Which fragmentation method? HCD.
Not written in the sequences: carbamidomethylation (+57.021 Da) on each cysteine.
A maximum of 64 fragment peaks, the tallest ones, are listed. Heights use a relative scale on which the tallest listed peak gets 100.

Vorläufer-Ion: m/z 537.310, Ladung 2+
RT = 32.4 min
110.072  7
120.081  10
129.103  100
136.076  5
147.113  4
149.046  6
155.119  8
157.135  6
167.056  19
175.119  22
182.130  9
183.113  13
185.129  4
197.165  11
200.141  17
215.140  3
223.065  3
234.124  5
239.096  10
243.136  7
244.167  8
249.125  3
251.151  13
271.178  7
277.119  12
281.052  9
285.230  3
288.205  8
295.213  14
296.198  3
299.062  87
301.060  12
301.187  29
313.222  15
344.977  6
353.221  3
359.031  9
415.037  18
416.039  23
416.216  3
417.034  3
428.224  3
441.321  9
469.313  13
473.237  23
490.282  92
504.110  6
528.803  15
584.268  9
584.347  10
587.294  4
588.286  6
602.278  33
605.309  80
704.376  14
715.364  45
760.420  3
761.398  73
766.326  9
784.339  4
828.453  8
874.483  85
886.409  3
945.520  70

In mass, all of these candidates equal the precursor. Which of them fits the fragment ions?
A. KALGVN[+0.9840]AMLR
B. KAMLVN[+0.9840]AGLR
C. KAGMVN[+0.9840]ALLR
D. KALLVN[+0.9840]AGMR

A - KALGVN[+0.9840]AMLR. b and y ions matched to peaks: 12 for A, 5 for B, 5 for C and 6 for D.

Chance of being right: 0.99
What each peak is:
int. AL-CO 157.135
y1 175.119
b2-H2O 182.130
b2-NH3 183.113
int. AL 185.129
b2 200.141
y2-NH3 271.178
a3 285.230
y2 288.205
b3-H2O 295.213
b3-NH3 296.198
b3 313.222
b4-NH3 353.221
a5 441.321
b5 469.313
y4 490.282
prec-NH3 2+ 528.803
b6 584.347
y5-NH3 588.286
y5 605.309
y6 704.376
y7 761.398
y8 874.483
y9 945.520